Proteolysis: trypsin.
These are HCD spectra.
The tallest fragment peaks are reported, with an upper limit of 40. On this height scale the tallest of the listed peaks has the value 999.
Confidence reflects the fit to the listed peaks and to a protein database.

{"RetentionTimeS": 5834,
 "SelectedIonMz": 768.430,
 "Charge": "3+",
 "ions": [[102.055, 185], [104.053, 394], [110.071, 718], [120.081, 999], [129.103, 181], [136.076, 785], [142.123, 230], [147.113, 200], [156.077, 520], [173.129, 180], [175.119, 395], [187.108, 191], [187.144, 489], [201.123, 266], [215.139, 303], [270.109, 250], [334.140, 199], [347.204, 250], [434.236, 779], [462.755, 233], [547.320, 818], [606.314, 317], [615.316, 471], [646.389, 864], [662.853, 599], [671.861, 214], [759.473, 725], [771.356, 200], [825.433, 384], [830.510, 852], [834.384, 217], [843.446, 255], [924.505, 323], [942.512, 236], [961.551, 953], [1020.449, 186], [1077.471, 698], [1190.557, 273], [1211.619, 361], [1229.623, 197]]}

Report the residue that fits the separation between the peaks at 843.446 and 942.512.
Observed difference: 99.066. Matching residue: valine (V). Residue mass: 99.068.

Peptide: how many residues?
Residue count: 22.

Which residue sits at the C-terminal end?
Arginine (R).

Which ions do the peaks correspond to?
175.119 = y1 | 347.204 = y3 | 434.236 = y4 | 547.320 = y5 | 646.389 = y6 | 759.473 = y7 | 830.510 = y8 | 961.551 = y9 | 843.446 = b8 | 942.512 = b9 | 1229.623 = b12 | 825.433 = b8-H2O | 924.505 = b9-H2O | 1211.619 = b12-H2O | 173.129 = internal-TV-CO | 187.144 = internal-LT-CO | 201.123 = internal-TV | 215.139 = internal-LT | 102.055 = immonium E | 104.053 = immonium M

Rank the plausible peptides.
TPTVLTETVADTLMALVLSTAR
Conf.: 90%
Competing matches: none

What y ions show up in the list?
y1, y3, y4, y5, y6, y7, y8 and y9.

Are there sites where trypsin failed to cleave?
Count: 0.

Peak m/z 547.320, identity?
At m/z 547.320 the ion is y5, which denotes the last 5 residues (LSTAR), charge 1+.

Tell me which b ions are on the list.
b8, b9 and b12.